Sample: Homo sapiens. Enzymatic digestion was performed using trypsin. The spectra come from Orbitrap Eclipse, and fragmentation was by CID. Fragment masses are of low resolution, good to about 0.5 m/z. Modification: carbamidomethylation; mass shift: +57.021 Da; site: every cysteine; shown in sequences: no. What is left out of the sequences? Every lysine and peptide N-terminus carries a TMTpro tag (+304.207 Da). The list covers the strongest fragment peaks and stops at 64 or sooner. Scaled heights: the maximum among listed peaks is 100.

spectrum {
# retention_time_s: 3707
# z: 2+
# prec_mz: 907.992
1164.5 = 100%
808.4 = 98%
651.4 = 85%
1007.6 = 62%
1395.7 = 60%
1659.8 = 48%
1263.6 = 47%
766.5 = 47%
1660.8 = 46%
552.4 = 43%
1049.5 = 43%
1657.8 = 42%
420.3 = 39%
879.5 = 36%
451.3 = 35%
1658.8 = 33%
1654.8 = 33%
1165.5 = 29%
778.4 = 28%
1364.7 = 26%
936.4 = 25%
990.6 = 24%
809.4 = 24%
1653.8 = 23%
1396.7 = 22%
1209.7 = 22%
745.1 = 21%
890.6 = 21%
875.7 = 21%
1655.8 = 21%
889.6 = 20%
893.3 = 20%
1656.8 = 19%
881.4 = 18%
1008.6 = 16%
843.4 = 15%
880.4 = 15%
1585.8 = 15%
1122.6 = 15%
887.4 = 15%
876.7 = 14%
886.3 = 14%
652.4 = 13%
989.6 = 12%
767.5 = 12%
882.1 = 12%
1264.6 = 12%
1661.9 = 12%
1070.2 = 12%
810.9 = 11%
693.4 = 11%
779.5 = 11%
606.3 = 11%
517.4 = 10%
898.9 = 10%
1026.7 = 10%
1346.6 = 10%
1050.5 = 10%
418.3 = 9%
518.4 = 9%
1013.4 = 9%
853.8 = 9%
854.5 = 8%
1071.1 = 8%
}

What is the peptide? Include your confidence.
DWSDQIDVTK [0.99]

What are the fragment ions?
{"420.3": "b1", "451.3": "y1", "552.4": "y2", "606.3": "b2", "651.4": "y3", "652.4": "y3 isotope", "693.4": "b3", "766.5": "y4", "767.5": "y4 isotope", "808.4": "b4", "809.4": "b4 isotope", "879.5": "y5", "880.4": "y5 isotope", "898.9": "precursor-H2O++", "936.4": "b5", "989.6": "y6-H2O", "990.6": "y6-NH3", "1007.6": "y6", "1008.6": "y6 isotope", "1049.5": "b6", "1050.5": "b6 isotope", "1122.6": "y7", "1164.5": "b7", "1165.5": "b7 isotope", "1209.7": "y8", "1263.6": "b8", "1264.6": "b8 isotope", "1346.6": "b9-H2O", "1364.7": "b9", "1395.7": "y9", "1396.7": "y9 isotope"}